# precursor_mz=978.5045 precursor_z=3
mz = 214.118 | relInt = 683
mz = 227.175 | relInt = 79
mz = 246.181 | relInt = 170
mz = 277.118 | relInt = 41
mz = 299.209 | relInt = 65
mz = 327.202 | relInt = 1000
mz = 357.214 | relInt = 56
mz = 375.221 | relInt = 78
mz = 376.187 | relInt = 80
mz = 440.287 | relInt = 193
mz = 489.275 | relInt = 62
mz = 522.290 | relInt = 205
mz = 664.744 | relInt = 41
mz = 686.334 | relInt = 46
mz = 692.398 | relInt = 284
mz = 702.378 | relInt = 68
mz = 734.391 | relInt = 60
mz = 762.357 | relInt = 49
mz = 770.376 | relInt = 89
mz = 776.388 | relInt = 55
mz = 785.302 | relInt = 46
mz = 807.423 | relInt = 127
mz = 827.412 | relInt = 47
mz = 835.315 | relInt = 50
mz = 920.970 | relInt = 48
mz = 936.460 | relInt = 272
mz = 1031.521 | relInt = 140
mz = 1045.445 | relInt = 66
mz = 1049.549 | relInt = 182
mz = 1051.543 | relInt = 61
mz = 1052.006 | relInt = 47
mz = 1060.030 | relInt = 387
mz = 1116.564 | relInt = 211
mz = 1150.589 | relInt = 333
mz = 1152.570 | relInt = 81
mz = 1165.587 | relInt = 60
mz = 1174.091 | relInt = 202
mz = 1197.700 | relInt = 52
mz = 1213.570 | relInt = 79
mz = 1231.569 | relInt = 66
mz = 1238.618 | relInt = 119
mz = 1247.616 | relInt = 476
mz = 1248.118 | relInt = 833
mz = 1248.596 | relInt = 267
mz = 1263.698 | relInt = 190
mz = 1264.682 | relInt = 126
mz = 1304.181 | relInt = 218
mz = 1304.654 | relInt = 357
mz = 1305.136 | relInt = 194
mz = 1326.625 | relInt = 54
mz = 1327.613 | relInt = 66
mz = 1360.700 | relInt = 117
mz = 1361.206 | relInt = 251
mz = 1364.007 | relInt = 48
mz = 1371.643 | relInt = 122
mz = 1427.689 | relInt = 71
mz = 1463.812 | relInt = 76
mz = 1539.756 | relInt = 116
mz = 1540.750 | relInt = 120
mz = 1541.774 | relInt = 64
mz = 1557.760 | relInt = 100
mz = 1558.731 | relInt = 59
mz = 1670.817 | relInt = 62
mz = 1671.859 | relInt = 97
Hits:
1. NVLIFDLGGGTFDVSILTIEDGIFEVK, carrying a sodium ion in place of a proton (+21.982 Da) at an undetermined site (confidence 90%)
Marked peaks: 214.118 -> b2, 227.175 -> int. LI, 246.181 -> y2, 277.118 -> int. FE, 299.209 -> a3, 327.202 -> b3, 357.214 -> y3-H2O, 375.221 -> y3, 376.187 -> int. IFD, 440.287 -> b4, 522.290 -> y4, 692.398 -> y6, 702.378 -> b6, 807.423 -> y7, 936.460 -> y8, 1031.521 -> y19(2+), 1049.549 -> y9, 1060.030 -> y20(2+), 1116.564 -> y21(2+), 1150.589 -> y10, 1165.587 -> y22-NH3(2+), 1174.091 -> y22(2+), 1238.618 -> y23-H2O(2+), 1247.616 -> y23(2+), 1248.118 -> y23(2+) M+1, 1263.698 -> y11, 1304.181 -> y24(2+), 1360.700 -> y25(2+), 1361.206 -> y25(2+) M+1, 1371.643 -> b13, 1463.812 -> y13, 1539.756 -> b15-H2O, 1540.750 -> b15-NH3, 1557.760 -> b15, 1670.817 -> b16

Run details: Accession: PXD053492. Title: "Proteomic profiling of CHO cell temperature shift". Sample source (organism): Cricetulus griseus. Sample conditions: strain: CHO-K1 (monoclonal antibody producing); material: cells; medium: SFM-II; treatment: temperature shift to 31 °C. The peptides result from digestion with trypsin. These are HCD spectra acquired on Orbitrap Eclipse.